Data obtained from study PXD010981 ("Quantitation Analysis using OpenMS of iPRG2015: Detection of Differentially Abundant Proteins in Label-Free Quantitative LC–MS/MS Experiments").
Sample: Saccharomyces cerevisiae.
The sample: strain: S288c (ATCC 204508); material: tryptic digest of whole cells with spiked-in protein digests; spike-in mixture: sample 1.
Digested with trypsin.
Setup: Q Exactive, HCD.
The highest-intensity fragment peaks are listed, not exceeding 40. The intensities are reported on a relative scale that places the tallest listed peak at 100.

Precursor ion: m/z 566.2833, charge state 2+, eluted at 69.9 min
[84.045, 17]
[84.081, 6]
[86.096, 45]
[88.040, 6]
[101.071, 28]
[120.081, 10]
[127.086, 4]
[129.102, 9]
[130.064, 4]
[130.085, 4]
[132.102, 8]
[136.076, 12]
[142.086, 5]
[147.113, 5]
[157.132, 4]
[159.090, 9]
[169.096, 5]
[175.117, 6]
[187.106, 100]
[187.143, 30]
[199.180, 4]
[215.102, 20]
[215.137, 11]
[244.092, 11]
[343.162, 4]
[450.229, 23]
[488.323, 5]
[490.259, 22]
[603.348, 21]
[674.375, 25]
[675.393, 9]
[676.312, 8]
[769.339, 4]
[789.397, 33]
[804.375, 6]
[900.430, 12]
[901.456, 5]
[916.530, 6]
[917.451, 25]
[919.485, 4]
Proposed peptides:
  DVQDAIRDSL (99%)
Modifications: none
Theoretical neutral mass: 1130.5568 Da
Share of listed intensity explained: 70%
Cleavages seen: 6 of 9
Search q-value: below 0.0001
Protein: Uridylate kinase (URA6, P15700)
Residues: 195-204
Organism: Saccharomyces cerevisiae
Order taken from the database: D1-V2, R7-S9
Fragment ions: 84.045 is immonium Q-NH3; 86.096 is immonium L/I; 88.040 is a1; 101.071 is immonium Q; 132.102 is y1; 187.106 is a2; 215.102 is b2; 244.092 is int. QD; 343.162 is b3; 450.229 is y8-H2O++; 490.259 is y4; 603.348 is y5; 674.375 is y6; 789.397 is y7; 900.430 is y8-NH3; 917.451 is y8